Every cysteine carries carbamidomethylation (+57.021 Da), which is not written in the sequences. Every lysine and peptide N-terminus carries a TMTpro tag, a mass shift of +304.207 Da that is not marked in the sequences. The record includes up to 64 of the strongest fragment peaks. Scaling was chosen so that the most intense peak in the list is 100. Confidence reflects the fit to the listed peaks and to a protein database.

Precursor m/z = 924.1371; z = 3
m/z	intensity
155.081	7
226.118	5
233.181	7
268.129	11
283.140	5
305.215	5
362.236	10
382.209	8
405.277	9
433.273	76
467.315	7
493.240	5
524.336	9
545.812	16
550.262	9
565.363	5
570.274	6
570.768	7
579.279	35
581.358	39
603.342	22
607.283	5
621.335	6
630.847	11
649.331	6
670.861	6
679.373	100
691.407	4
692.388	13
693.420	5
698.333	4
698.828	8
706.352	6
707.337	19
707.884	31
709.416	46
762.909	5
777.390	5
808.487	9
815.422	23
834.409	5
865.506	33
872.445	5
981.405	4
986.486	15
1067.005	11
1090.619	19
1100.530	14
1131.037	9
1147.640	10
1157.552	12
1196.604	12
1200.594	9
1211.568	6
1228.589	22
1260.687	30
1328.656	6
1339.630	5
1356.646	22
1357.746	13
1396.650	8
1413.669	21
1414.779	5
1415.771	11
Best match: none found

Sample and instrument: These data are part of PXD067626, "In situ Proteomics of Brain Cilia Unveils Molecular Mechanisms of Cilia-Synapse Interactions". Derived from Mus musculus. Sample details: extract: streptavidin-enriched biotinylated proteins; fraction: fraction 5. The digest was prepared with trypsin. How were the ions fragmented? By HCD.